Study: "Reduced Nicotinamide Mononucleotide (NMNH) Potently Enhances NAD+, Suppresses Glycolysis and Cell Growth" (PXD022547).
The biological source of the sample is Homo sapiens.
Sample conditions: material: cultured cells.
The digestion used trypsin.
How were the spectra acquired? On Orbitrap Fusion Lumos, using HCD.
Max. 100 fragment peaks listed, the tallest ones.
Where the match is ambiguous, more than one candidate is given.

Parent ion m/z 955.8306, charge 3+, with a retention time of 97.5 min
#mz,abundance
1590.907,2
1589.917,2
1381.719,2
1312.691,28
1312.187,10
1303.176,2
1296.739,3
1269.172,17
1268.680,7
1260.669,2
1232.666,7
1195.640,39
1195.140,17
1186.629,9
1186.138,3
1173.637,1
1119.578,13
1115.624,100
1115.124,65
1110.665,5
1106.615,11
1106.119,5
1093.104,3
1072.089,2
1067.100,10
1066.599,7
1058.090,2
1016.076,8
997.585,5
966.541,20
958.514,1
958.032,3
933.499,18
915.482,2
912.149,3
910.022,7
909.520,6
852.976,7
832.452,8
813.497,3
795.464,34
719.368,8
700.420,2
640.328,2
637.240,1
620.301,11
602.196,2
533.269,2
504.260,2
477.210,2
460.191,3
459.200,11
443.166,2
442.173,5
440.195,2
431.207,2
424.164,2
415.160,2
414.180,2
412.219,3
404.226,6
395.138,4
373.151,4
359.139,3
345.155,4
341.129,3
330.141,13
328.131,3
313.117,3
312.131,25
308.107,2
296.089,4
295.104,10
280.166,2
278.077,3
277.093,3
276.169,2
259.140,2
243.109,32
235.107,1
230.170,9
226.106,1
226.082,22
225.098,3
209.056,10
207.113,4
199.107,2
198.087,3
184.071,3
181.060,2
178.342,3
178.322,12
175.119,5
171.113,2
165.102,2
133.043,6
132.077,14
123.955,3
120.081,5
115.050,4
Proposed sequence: NQSFC[Carbamidomethyl]PTVNLDK[TMT6plex]LWTLVSEQTR, probability 0.99
PTMs: carbamidomethylation on C5 and a TMT 6/10/11-plex tag on K12
Formula: C123[13C]4H202N33[15N]O39S
Calculated mass: 2864.4694 Da
Precursor error: +0.2 ppm
Bonds covered: 20 of 21
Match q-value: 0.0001
Source protein: Large ribosomal subunit protein uL15 (RPL27A, P46776)
Organism: Homo sapiens
Observed mass: 2864.470 Da
Order not shown by the fragments: N1-Q2
Labelled peaks: 120.081 (imm(F)), 133.043 (imm(C(cam))), 171.113 (internal-PT-CO), 175.119 (y1), 199.107 (internal-PT), 207.113 (internal-SF-CO), 225.098 (b2-H2O), 226.082 (b2-NH3), 230.170 (tag ion), 235.107 (internal-SF), 243.109 (b2), 259.140 (y2-NH3), 276.169 (y2), 308.107 (internal-FC[Carbamidomethyl]), 312.131 (b3-H2O), 313.117 (b3-NH3), 330.141 (b3), 341.129 (internal-C[Carbamidomethyl]PT-H2O), 359.139 (internal-C[Carbamidomethyl]PT), 395.138 (internal-SFC[Carbamidomethyl]), 404.226 (y3), 412.219 (internal-PTVN), 459.200 (b4-H2O), 477.210 (b4), 533.269 (y4), 620.301 (y5), 637.240 (b5), 640.328 (internal-PTVNLD), 700.420 (internal-NLDK[TMT6plex]), 719.368 (y6), 795.464 (y11²⁺), 832.452 (y7), 852.976 (y12²⁺), 909.520 (y13²⁺), 910.022 (y13²⁺ M+1), 915.482 (y8-H2O), 933.499 (y8), 958.032 (y14-NH3²⁺), 966.541 (y14²⁺), 1016.076 (y15²⁺), 1058.090 (y16-NH3²⁺), 1066.599 (y16²⁺), 1067.100 (y16²⁺ M+1), 1106.119 (y17-H2O²⁺), 1106.615 (y17-NH3²⁺), 1115.124 (y17²⁺), 1115.624 (y17²⁺ M+1), 1119.578 (y9), 1186.138 (y18-H2O²⁺), 1186.629 (y18-NH3²⁺), 1195.140 (y18²⁺), 1195.640 (y18²⁺ M+1), 1232.666 (y10), 1268.680 (y19²⁺), 1269.172 (y19²⁺ M+1), 1303.176 (y20-H2O²⁺), 1312.187 (y20²⁺), 1312.691 (y20²⁺ M+1), 1589.917 (y11), 1590.907 (y11 M+1)